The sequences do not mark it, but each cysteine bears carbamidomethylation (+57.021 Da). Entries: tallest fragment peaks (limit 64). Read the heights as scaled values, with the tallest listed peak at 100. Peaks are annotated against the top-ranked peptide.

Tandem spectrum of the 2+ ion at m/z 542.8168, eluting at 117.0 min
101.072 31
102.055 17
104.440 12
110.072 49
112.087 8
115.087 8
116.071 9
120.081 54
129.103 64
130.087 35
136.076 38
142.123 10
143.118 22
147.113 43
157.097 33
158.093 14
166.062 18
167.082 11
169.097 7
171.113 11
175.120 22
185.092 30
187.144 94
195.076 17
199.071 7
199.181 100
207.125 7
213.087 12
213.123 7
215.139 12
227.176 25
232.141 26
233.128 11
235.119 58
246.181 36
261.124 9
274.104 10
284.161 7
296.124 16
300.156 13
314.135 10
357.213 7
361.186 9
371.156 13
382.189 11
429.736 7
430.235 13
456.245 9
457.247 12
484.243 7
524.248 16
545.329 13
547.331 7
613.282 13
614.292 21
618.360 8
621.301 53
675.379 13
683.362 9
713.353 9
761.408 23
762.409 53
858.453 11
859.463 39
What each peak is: 102.055 [imm E], 129.103 [y1-H2O], 130.087 [y1-NH3], 147.113 [y1], 199.181 [a2], 227.176 [b2], 246.181 [y2], 274.104 [internal SEG], 296.124 [internal PSE-H2O], 300.156 [internal EGL], 314.135 [internal PSE], 357.213 [y3-H2O], 371.156 [internal PSEG], 429.736 [y8++], 484.243 [internal PSEGL], 545.329 [y5], 613.282 [internal PSEGLE], 761.408 [y7], 858.453 [y8]
Top hit: ILPSEGLEVK, 0.99
Modified residues: none
Chemical formula: C49H85N11O16
Calculated mass: 1083.6176 Da
Mass error: +1.4 ppm
Share of listed intensity explained: 33%
Cleavages seen: 5 of 9

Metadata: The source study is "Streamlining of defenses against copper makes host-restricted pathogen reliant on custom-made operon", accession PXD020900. The sample material stems from Bordetella bronchiseptica. Experimental condition: material: cells; medium: Stainer-Scholte medium. The sample was digested using trypsin. These spectra were measured on Q Exactive.